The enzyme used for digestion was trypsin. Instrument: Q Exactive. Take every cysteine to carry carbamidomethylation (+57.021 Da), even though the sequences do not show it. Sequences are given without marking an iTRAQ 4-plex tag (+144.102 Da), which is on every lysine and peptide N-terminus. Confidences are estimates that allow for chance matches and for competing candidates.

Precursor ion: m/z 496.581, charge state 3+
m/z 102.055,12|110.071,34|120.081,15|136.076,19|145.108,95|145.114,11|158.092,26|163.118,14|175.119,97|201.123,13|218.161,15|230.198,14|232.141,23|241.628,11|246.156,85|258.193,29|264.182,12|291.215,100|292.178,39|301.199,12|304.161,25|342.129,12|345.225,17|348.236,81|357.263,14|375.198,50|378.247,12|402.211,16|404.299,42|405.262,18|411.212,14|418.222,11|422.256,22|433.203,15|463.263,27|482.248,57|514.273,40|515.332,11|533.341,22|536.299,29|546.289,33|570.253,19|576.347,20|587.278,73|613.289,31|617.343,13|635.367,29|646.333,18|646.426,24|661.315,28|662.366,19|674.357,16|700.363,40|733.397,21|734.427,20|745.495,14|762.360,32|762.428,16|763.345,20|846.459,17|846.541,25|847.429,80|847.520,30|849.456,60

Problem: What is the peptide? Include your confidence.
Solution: HEAMITDLEER, 0.99

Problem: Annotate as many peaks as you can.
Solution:
y_1+: 175.119
y_2+: 304.161
y_3+: 433.203
y_4+: 546.289
y_5+: 661.315
y_6+: 762.360
b_2+: 411.212
b_3+: 482.248
b_3++: 241.628
b_4+: 613.289
y_1-NH3+: 158.092
immonium E: 102.055
immonium H: 110.071
tag ion: 145.108